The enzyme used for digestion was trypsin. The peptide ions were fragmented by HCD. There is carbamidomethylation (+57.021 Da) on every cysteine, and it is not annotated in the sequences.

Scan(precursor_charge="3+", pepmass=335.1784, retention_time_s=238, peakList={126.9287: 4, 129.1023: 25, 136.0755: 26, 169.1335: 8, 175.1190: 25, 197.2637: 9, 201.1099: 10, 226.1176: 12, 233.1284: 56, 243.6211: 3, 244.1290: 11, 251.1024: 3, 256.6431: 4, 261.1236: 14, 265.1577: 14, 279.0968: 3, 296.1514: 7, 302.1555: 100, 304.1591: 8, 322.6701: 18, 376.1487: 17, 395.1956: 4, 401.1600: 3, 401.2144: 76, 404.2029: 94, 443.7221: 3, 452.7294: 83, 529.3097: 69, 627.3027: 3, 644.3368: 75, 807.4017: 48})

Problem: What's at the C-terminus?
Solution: Arginine, R.

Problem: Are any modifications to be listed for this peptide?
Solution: Modifications to report: none.

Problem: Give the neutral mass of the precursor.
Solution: 1002.513 Da, where the mass equals 3 times (m/z − 1.00728).

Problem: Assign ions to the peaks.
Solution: 175.1190 (y(1) +R); 304.1591 (y(2) +E); 401.2144 (y(3) +P); 201.1099 (y(3)^2); 529.3097 (y(4) +K); 265.1577 (y(4)^2); 644.3368 (y(5) +D); 322.6701 (y(5)^2); 807.4017 (y(6) +Y); 404.2029 (y(6)^2); 452.7294 (y(7)^2 +P); 302.1555 (b(5)^2); 256.6431 (y(4)-NH3^2); 627.3027 (y(5)-NH3); 395.1956 (y(6)-H2O^2); 443.7221 (y(7)-H2O^2); 169.1335 (a(2)); 233.1284 (internal PY-CO); 244.1290 (internal DK); 251.1024 (internal YD-CO); 261.1236 (internal PY); 279.0968 (internal YD); 376.1487 (internal PYD); 136.0755 (immonium Y)

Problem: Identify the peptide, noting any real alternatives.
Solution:
1) VPYDKPER, very strong, 99%

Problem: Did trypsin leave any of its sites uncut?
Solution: No missed sites.